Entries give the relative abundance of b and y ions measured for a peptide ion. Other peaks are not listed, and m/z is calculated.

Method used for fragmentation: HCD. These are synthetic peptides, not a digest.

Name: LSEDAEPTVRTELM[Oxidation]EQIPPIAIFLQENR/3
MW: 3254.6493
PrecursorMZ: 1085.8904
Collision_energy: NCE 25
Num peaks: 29
175.12 36 y1
201.12 24 b2
289.16 22 y2
418.20 17 y3
445.19 26 b4
516.23 19 b5
546.26 36 y4
600.84 34 y10++
645.27 86 b6
649.37 999 y11++
659.35 33 y5
794.88 23 b14++
806.42 61 y6
859.40 43 b15++
919.50 66 y7
923.43 129 b16++
942.44 17 b9
990.54 81 y8
1077.03 19 b19++
1157.61 29 y19++
1200.67 90 y10
1225.63 22 b22++
1297.73 761 y11
1306.20 30 y22++
1328.63 19 b12
1406.24 20 y24++
1410.81 43 y12
1441.72 29 b13
1958.94 79 b17

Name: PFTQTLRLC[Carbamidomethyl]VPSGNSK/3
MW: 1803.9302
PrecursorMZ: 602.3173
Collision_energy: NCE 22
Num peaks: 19
147.11 17 y1
245.13 234 b2
295.15 49 y6++
346.18 61 b3
422.74 15 b7++
474.23 34 b4
479.28 29 b8++
559.29 149 y10++
559.29 149 b9++
575.28 16 b5
589.29 250 y6
608.83 265 b10++
615.83 62 y11++
666.36 118 y12++
688.36 191 y7
730.39 229 y13++
780.91 999 y14++
854.45 268 y15++
1216.65 18 b10

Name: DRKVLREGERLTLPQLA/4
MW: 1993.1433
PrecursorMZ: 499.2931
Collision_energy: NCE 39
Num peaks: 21
203.14 170 y2
272.14 33 b2
384.75 46 b6++
400.23 17 b3
413.90 37 b10+++
449.27 23 b7++
451.60 27 b11+++
485.28 376 b12+++
499.30 169 b4
522.97 839 b13+++
542.30 29 b9++
549.32 62 y10++
555.32 417 b14+++
598.01 999 b15+++
627.05 33 y16+++
635.71 16 b16+++
727.42 30 b12++
783.96 18 b13++
832.48 25 b14++
896.51 39 b15++
897.53 19 b7

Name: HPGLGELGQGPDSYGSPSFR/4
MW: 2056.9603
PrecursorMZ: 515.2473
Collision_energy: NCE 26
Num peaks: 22
175.12 78 y1
235.12 175 b2
296.15 32 b6++
322.19 36 y2
352.69 105 b7++
381.20 146 b8++
405.22 53 b4
409.22 66 y3
445.23 41 b9++
462.25 84 b5
473.74 65 b10++
556.75 57 y10++
585.26 129 y11++
591.29 999 b6
593.30 54 y5
650.33 158 y6
677.80 41 y13++
704.37 310 b7
761.39 185 b8
813.39 60 y7
889.45 42 b9
900.42 38 y8